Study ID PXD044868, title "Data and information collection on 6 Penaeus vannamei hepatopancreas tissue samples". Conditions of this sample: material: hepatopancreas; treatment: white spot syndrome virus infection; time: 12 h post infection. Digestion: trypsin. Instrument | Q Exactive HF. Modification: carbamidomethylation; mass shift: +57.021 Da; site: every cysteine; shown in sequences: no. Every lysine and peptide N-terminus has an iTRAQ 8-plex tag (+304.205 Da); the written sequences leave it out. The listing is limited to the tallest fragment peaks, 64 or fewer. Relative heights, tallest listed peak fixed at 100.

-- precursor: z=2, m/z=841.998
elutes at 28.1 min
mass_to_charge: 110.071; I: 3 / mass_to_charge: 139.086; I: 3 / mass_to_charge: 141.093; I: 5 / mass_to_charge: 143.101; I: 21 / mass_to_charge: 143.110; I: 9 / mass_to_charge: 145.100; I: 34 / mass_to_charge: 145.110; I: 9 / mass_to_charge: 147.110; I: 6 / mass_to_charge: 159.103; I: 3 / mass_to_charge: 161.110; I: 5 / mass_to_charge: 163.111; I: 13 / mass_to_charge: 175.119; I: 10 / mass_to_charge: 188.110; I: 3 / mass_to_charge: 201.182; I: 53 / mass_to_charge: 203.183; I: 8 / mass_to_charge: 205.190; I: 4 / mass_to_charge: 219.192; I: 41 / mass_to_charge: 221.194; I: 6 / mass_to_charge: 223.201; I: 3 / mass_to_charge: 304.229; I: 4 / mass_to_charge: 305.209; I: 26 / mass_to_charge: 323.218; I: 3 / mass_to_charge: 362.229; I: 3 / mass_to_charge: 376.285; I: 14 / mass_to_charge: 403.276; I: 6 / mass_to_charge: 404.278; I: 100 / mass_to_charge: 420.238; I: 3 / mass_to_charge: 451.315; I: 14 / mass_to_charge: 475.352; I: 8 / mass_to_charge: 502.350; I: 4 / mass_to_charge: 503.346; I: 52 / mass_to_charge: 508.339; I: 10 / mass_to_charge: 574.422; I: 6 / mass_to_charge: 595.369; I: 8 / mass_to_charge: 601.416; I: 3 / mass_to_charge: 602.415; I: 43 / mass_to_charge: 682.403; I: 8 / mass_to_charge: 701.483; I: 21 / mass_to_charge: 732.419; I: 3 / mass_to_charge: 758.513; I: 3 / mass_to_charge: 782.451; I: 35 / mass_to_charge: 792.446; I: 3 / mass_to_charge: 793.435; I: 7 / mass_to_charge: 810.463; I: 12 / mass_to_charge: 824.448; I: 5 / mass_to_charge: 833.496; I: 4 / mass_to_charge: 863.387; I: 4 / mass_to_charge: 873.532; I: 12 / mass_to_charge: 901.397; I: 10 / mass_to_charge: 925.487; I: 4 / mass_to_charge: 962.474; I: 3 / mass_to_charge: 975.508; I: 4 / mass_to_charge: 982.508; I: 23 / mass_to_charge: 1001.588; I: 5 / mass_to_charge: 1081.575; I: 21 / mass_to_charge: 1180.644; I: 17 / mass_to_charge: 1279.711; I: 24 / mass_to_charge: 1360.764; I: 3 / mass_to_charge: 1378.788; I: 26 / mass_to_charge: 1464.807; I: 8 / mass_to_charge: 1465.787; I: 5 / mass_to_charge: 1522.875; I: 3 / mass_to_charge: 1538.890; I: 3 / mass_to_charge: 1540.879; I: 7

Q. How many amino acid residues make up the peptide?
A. Residues: 11.

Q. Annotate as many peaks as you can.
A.
* 451.315 = y1+
* 508.339 = y2+
* 595.369 = y3+
* 682.403 = y4+
* 810.463 = y5+
* 925.487 = y6+
* 982.508 = y7+
* 1081.575 = y8+
* 1180.644 = y9+
* 1279.711 = y10+
* 404.278 = b1+
* 503.346 = b2+
* 602.415 = b3+
* 701.483 = b4+
* 758.513 = b5+
* 873.532 = b6+
* 1001.588 = b7+
* 792.446 = y5-H2O+
* 793.435 = y5-NH3+
* 376.285 = a1+
* 475.352 = a2+
* 574.422 = a3+
* 305.209 = whole tag

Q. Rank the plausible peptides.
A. VVVVGDQSSGK (confidence 0.99)

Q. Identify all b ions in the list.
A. b1, b2, b3, b4, b5, b6 and b7.

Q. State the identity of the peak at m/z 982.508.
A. Peak at m/z 982.508, assigned y7+: the last 7 residues (GDQSSGK), charge 1+.

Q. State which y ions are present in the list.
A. y1, y2, y3, y4, y5, y6, y7, y8, y9 and y10.

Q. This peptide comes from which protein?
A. Dynamin-like GTPase OPA1, mitochondrial (C7M84_022754, A0A3R7Q263), residues 69 to 79.